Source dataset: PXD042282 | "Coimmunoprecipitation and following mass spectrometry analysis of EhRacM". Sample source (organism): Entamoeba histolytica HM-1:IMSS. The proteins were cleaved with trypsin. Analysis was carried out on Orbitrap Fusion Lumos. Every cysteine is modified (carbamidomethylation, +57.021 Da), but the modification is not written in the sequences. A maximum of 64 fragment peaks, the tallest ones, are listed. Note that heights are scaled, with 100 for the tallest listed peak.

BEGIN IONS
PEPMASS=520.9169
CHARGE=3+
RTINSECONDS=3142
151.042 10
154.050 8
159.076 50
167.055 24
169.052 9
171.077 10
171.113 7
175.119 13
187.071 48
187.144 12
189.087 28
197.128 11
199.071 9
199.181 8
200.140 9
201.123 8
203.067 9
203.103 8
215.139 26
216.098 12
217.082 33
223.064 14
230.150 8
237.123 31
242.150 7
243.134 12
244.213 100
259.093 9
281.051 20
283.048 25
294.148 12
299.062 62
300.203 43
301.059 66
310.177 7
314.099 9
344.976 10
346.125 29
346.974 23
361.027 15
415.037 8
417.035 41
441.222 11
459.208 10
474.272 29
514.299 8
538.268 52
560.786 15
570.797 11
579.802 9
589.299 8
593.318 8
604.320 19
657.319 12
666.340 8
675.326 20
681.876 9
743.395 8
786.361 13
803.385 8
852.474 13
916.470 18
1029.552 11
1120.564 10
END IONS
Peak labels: a2 (159.076); b2 (187.071); y2-CH4SO (230.150); y2 (294.148); internal SEE (346.125); internal SEEL (459.208); y4-CH4SO (474.272); y4 (538.268); y9-H2O^2 (570.797); y9^2 (579.802); y5 (675.326); y6-NH3 (786.361); y6 (803.385); y7-CH4SO (852.474); y7 (916.470); y8 (1029.552)
Suggested sequence: ADSEELLQHPFM(ox)K
Certainty: 99%
Molecular formula: C68H105N17O23S; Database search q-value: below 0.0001; Protein: p21-activated kinase (EHI_148280, A0A8U0WPI5); Protein positions: 436-448; Protein's organism: Entamoeba histolytica; Measured neutral mass: 1559.729 Da